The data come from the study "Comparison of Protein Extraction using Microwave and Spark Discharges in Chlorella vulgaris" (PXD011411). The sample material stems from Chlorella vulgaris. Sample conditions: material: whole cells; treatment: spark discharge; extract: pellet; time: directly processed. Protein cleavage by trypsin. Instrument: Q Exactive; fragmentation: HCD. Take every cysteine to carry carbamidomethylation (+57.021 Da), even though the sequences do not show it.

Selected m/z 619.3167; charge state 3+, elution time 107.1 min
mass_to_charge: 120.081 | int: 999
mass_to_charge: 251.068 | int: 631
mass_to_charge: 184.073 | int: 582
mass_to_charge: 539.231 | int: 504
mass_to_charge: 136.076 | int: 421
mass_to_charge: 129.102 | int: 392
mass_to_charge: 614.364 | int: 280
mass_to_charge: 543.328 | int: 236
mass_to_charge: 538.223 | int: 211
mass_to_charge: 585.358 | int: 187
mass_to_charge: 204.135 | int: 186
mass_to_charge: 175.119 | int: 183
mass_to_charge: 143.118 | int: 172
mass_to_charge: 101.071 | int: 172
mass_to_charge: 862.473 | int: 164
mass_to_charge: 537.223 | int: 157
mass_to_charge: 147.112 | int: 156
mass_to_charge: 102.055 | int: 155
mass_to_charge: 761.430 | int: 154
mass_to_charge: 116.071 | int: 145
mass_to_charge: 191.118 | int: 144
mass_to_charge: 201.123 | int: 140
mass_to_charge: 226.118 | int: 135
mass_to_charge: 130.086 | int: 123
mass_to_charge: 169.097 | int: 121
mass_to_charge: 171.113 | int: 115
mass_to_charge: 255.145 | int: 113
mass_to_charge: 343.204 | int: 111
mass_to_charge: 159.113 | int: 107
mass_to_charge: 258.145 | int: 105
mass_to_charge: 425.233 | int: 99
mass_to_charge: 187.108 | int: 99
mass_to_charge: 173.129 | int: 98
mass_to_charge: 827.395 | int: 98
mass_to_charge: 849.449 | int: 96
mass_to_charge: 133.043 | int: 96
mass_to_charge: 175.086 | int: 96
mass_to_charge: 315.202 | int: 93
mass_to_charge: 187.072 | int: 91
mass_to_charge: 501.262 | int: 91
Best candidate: VSGVSAVAYCTFATVAPR (very likely)
Modified residues: only the fixed ones
Backbone bonds with an ion: 8 of 17
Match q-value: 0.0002
Protein: Uncharacterized protein (D9Q98_000047, A0A9D4TY31)
Observed mass: 1854.928 Da
Stretches of unproven order: V1-S2, G3-V4, S5-A6, V7-C10, T14-P17
Marked peaks:
y1: 175.12
y5: 543.33
y6: 614.36
y7: 761.43
y8: 862.47
b2: 187.11
b4: 343.20
b6: 501.26
y2-NH3: 255.15
b2-H2O: 169.10
b3-H2O: 226.12
a2: 159.11
a4: 315.20
VSA internal: 258.15
immonium F: 120.08
immonium C(cam): 133.04
immonium Y: 136.08